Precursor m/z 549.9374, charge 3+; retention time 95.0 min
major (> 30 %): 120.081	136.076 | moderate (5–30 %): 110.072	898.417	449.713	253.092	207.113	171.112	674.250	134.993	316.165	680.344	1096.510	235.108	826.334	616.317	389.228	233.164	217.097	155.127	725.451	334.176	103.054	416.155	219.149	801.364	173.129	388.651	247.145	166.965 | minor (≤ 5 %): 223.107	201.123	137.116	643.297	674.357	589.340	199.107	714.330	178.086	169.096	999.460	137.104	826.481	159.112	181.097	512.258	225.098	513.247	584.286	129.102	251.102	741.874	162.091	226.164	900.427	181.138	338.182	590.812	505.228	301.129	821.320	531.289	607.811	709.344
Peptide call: FSVFAPTPSAMHEAR (confident, 99%)
PTMs: none; Formula: C74H110N20O21S; Precursor mass error: +1.7 ppm; Matched intensity: 56%; Backbone bonds with an ion: 10 of 14
Annotation:
- 512.258: y4
- 643.297: y5
- 714.330: y6
- 801.364: y7
- 898.417: y8
- 449.713: y8++
- 999.460: y9
- 1096.510: y10
- 584.286: y11++
- 235.108: b2
- 334.176: b3
- 217.097: b2-H2O
- 316.165: b3-H2O
- 207.113: a2
- 169.096: int(AP)
- 171.112: int(PT-CO)
- 181.097: int(PT-H2O)
- 199.107: int(PT)
- 219.149: int(VF-CO)
- 247.145: int(VF)
- 110.072: immonium H
- 120.081: immonium F

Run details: The sample originates from Homo sapiens. Experimental condition: material: cultured cells; method: SILAC triplex (light, medium, heavy), Q Exactive HCD DDA; mixed cell types: embryonic stem cells, embryonic stem cell-derived MSC, bone marrow-derived MSC; extract: chromatin-bound protein fraction; fraction: 8. Dissociation method: HCD.